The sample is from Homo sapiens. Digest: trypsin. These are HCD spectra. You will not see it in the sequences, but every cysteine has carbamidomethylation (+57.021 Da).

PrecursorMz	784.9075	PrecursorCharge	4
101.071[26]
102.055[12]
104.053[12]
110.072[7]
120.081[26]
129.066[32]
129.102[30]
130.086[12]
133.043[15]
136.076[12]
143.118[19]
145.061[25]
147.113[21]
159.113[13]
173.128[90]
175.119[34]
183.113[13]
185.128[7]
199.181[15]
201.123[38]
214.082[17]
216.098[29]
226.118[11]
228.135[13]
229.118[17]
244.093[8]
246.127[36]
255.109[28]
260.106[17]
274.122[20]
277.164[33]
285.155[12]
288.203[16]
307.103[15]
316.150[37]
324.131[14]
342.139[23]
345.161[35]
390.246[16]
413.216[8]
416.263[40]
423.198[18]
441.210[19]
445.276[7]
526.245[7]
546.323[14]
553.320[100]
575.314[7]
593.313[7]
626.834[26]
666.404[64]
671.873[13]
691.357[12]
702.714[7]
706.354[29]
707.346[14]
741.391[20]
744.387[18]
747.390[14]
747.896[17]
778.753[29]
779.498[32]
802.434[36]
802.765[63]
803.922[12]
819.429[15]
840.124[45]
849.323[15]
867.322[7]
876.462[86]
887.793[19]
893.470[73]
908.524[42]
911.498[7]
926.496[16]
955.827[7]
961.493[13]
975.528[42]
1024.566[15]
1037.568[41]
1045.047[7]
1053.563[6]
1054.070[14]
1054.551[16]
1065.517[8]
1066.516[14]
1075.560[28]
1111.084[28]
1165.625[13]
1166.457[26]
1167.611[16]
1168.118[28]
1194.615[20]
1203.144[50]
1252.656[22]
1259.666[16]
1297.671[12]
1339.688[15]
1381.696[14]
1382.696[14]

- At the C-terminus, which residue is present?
  Arginine [R].

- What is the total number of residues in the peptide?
  It has 28 residues.

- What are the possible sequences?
  1. AGSGSVCLALDQLRDVIESQEELIHQLR: 99%

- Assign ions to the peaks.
  a2 101.071, imm. E 102.055, imm. H 110.072, b2 129.066, imm. C(cam) 133.043, int(GS) 145.061, y1 175.119, int(LA) 185.128, int(LD-CO) 201.123, b3 216.098, int(LD) 229.118, int(DQ) 244.093, int(CL-CO) 246.127, b4-H2O 255.109, int(VC) 260.106, int(CL) 274.122, y4++ 277.164, y2 288.203, b5-H2O 342.139, int(CLA) 345.161, y6++ 390.246, y3 416.263, b6-H2O 441.210, y4 553.320, y10++ 626.834, y5 666.404, y11++ 691.357, y17+++ 702.714, b14-NH3++ 706.354, y12++ 747.896, y19+++ 778.753, y6 779.498, y20+++ 802.434, y20+++ isotope 802.765, y21+++ 840.124, y22+++ 893.470, y7 908.524, y23+++ 926.496, y8 1037.568, y17-NH3++ 1045.047, y17++ 1053.563, y17++ isotope 1054.070, y18++ 1111.084, y9 1165.625, y19++ 1167.611, y19++ isotope 1168.118, y20-NH3++ 1194.615, y20++ 1203.144, y10 1252.656, y21++ 1259.666, y22++ 1339.688, y11 1381.696, y11 isotope 1382.696

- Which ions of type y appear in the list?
  y1, y2, y3, y4, y5, y6, y7, y8, y9, y10, y11, y12, y17, y18, y19, y20, y21, y22 and y23.

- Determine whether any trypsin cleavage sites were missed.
  Yes, 1: after R14.

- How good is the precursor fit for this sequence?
  Referenced to the computed m/z of 784.9068, the error is +0.8 ppm.

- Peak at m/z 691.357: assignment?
  The annotation at m/z 691.357 is y11++, which stands for the last 11 residues (ESQEELIHQLR), charge 2+.